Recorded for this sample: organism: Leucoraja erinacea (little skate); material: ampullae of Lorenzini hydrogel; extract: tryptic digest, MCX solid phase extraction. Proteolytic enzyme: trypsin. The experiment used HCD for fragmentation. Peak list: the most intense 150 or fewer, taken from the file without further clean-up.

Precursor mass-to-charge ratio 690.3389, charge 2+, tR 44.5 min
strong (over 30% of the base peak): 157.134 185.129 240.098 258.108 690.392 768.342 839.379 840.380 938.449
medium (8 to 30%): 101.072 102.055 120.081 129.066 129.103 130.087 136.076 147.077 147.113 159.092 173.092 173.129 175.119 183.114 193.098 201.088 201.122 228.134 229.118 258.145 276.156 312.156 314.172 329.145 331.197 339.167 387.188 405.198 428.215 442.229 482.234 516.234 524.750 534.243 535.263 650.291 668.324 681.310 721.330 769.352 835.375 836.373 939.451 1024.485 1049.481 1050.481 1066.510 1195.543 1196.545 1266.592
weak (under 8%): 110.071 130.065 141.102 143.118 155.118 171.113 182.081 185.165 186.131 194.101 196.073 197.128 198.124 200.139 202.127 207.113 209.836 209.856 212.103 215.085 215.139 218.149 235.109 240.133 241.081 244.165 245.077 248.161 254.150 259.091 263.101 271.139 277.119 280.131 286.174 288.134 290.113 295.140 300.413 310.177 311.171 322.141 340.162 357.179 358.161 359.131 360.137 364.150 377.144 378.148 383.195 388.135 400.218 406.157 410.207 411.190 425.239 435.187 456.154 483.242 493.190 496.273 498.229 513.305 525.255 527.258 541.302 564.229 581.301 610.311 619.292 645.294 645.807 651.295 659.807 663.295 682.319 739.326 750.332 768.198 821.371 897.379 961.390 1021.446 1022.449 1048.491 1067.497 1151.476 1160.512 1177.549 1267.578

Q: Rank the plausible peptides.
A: IAEQVASFQ(deam)EEK
Probability correct: 99%
Next best: none in contention

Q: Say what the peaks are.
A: {"101.072": "immonium Q", "102.055": "immonium E", "120.081": "immonium F", "129.103": "y(1)-H2O", "130.087": "y(1)-NH3", "143.118": "internal VA-CO", "147.113": "y(1)", "157.134": "a(2)", "171.113": "internal VA", "173.092": "internal AE-CO", "185.129": "b(2)", "186.131": "b(2) iso1", "200.139": "internal QV-CO", "201.088": "internal AE", "207.113": "internal SF-CO", "228.134": "internal QV", "235.109": "internal SF", "240.098": "internal EQ-H2O", "241.081": "internal Q(deam)E-H2O", "258.108": "internal EQ", "258.145": "y(2)-H2O", "259.091": "internal Q(deam)E", "276.156": "y(2)", "277.119": "internal FQ(deam)", "286.174": "a(3)", "314.172": "b(3)", "329.145": "internal AEQ", "339.167": "internal EQV-H2O", "357.179": "internal EQV", "364.150": "internal SFQ(deam)", "387.188": "y(3)-H2O", "388.135": "internal Q(deam)EE", "405.198": "y(3)", "411.190": "y(7)-H2O^2", "428.215": "internal AEQV", "435.187": "internal ASFQ(deam)", "442.229": "b(4)", "493.190": "internal SFQ(deam)E", "513.305": "a(5)", "516.234": "y(4)-H2O", "524.750": "y(9)-H2O^2", "525.255": "y(9)-H2O^2 iso1", "534.243": "y(4)", "541.302": "b(5)", "663.295": "y(5)-H2O", "681.310": "y(5)", "682.319": "y(5) iso1", "750.332": "y(6)-H2O", "768.342": "y(6)", "769.352": "y(6) iso1", "821.371": "y(7)-H2O", "839.379": "y(7)", "840.380": "y(7) iso1", "938.449": "y(8)", "939.451": "y(8) iso1", "1048.491": "y(9)-H2O", "1049.481": "y(9)-NH3", "1050.481": "y(9)-NH3 iso1", "1066.510": "y(9)", "1177.549": "y(10)-H2O", "1195.543": "y(10)", "1196.545": "y(10) iso1", "1266.592": "y(11)"}